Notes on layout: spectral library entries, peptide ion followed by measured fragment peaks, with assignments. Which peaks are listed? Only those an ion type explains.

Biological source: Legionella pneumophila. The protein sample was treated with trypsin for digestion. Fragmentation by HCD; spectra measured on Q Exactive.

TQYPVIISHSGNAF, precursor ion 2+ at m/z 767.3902
(101.0715 25) (imm Q) | (120.0811 70) (imm F) | (136.0758 113) (imm Y) |
(166.0863 43) (y1) | (169.1336 68) (int PV-CO) | (186.0876 31) (int NA) |
(197.1286 85) (int PV) | (202.1187 47) (a2) | (212.1032 40) (b2-H2O) |
(213.0872 31) (b2-NH3) | (225.0982 30) (int SH) | (230.1136 999) (b2) |
(237.1236 26) (y2) | (261.1231 29) (int YP) | (310.2124 51) (int PVI) |
(360.1919 39) (int YPV) | (393.1767 143) (b3) | (423.2972 23) (int PVII) |
(571.3058 24) (y11(2+)) | (632.2792 81) (y6) | (647.3885 32) (int PVIISH) |
(719.3112 119) (y7) | (832.3953 108) (y8) | (945.4797 87) (y9) |
(1044.5490 34) (y10) | (1123.5925 35) (y11-H2O) | (1124.5779 41) (y11-NH3) |
(1141.6008 315) (y11) | (1304.6653 66) (y12)
Chance of being right: 0.99